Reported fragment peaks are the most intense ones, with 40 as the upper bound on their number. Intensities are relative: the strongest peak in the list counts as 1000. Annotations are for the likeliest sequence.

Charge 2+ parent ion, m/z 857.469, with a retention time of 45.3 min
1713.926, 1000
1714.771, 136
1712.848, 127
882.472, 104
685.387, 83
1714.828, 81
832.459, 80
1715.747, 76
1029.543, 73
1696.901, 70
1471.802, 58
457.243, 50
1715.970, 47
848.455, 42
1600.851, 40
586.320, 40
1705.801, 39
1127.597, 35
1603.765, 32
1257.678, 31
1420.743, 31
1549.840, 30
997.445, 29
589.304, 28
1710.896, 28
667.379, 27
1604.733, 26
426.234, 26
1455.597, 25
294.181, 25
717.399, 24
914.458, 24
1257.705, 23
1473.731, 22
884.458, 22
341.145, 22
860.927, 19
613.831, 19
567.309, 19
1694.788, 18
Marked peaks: 294.181: y2, 457.243: y3, 882.472: y7, 1029.543: y8, 1471.802: y12, 1600.851: y13, 586.320: b5, 685.387: b6, 832.459: b7, 1257.678: b11, 1420.743: b12, 667.379: b6-H2O, 848.455: p-H2O(2+), 1713.926: p, 426.234: int PTNI
Peptide: IETNKVFPTNIYKF, probability 99%
Modified residues: none
Calculated monoisotopic mass: 1712.9138 Da
Intensity explained: 63%
Bond coverage: 7 of 13
Precursor neutral mass: 1712.923 Da
Residues the ladder does not order: T3-K5, P8-I11, K13-F14

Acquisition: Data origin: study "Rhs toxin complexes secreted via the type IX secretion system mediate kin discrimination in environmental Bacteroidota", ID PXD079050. organism=Chryseobacterium nematophagum. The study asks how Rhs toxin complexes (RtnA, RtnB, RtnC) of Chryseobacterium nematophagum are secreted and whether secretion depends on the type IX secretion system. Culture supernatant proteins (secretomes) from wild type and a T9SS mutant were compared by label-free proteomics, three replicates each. Recorded for this sample: material: culture supernatant (secreted proteins); time: overnight culture; extract: TCA precipitation. The digest was prepared with trypsin. Spectra from timsTOF HT.